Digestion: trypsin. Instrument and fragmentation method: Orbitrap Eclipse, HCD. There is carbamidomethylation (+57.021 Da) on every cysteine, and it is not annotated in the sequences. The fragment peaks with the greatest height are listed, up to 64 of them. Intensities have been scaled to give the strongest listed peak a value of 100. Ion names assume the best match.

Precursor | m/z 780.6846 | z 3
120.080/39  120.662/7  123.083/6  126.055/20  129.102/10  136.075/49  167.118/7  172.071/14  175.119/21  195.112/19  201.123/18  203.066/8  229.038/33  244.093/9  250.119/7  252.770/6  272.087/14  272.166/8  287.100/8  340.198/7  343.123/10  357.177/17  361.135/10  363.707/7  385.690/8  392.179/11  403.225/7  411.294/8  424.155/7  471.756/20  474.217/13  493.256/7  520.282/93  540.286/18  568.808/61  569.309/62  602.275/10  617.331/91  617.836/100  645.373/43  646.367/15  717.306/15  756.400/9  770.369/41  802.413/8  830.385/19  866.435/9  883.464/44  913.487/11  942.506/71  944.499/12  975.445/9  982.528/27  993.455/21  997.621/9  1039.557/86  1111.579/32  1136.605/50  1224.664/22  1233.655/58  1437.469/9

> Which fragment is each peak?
{"120.080": "F immonium", "136.075": "Y immonium", "172.071": "b2", "175.119": "y1", "287.100": "b3", "385.690": "y6++", "403.225": "y3", "424.155": "M(ox)EF internal", "540.286": "y4", "770.369": "y6", "866.435": "y7-NH3", "883.464": "y7", "982.528": "y8", "1111.579": "y9", "1224.664": "y10"}

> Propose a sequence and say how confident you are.
* NGDENYM(ox)EFLEVLTEHLDR - near certain
Likely also present: DSSALQDLYIPPPPAEPYIPR [z=3] - b2 203.066, b4 361.135, b5 474.217, b6 602.275, y5 645.373, b7 717.306, b8 830.385, y8 942.506, b9 993.455, y9 1039.557, y10 1136.605, y11 1233.655